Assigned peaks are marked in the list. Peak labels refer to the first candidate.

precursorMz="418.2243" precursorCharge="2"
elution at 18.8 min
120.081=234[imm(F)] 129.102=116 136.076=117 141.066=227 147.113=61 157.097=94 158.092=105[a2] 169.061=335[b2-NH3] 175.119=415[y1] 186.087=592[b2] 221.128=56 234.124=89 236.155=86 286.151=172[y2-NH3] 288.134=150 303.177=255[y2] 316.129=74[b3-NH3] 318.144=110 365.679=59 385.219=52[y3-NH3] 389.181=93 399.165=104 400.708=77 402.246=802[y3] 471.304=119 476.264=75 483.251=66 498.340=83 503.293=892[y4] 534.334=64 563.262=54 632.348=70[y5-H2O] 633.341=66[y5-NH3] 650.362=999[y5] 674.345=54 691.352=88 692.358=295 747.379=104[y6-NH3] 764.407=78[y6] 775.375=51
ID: ANFTVQR
Match probability: 0.99
PTMs: none | Formula: C36H58N12O11 | Error: -0.9 ppm | Intensity explained: 69% | Bonds covered: 6 of 6 | Order taken from the database: none

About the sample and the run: This one is from Mus musculus. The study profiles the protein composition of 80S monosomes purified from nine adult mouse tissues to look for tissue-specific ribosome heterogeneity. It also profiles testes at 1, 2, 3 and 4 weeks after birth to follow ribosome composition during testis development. Sample details: material: kidney; time: adult; extract: 80S ribosome (monosome) proteins. The protease used was trypsin. Acquisition: HCD on Orbitrap Fusion Lumos.